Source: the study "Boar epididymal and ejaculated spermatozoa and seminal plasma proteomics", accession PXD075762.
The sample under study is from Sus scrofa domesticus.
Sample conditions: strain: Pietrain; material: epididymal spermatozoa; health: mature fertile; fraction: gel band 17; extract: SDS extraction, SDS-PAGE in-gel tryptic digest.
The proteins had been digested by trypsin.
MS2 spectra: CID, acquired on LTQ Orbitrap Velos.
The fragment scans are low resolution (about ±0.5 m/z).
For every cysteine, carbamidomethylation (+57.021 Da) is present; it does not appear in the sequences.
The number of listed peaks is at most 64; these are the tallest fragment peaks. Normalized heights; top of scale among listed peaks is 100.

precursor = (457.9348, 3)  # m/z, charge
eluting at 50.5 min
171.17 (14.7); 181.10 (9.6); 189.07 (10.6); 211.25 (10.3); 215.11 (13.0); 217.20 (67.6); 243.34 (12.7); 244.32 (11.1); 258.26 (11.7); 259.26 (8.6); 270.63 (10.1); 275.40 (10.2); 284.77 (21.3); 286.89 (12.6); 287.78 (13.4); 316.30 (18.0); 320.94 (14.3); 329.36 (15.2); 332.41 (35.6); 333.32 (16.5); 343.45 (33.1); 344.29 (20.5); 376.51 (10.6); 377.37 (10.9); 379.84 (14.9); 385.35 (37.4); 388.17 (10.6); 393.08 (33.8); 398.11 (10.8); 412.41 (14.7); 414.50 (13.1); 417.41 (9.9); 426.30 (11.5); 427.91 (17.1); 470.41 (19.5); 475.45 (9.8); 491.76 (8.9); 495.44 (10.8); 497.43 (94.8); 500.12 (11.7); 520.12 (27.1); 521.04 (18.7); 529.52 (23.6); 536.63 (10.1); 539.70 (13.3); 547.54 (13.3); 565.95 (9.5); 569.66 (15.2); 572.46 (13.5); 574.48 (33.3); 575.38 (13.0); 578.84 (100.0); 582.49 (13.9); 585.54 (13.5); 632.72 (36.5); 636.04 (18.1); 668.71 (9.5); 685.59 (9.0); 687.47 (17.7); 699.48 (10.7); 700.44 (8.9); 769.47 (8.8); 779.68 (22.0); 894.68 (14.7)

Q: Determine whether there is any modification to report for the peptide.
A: Negative.

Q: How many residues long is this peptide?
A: 12 residues.

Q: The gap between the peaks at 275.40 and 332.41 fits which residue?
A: Measured gap 57.01 versus residue mass 57.02: a match to glycine (G).

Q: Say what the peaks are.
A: 275.40 [y2 +QK] | 332.41 [y3 +G] | 574.48 [y5 +EI] | 687.47 [y6 +L] | 578.84 [y10++] | 636.04 [y11++ +D] | 217.20 [b2 +TD] | 316.30 [b3 +V] | 572.46 [b5 +QK] | 286.89 [b5++] | 685.59 [b6 +L] | 343.45 [b6++] | 258.26 [y2-NH3] | 426.30 [b4-H2O] | 575.38 [y5 isotope]

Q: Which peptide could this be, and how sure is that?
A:
1. TDVQKLLEIGQK [very strong, 98%]

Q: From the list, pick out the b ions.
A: b2, b3, b5 and b6.

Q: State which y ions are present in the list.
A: y2, y3, y5, y6, y10 and y11.

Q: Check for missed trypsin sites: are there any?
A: It contains 1, located after K5.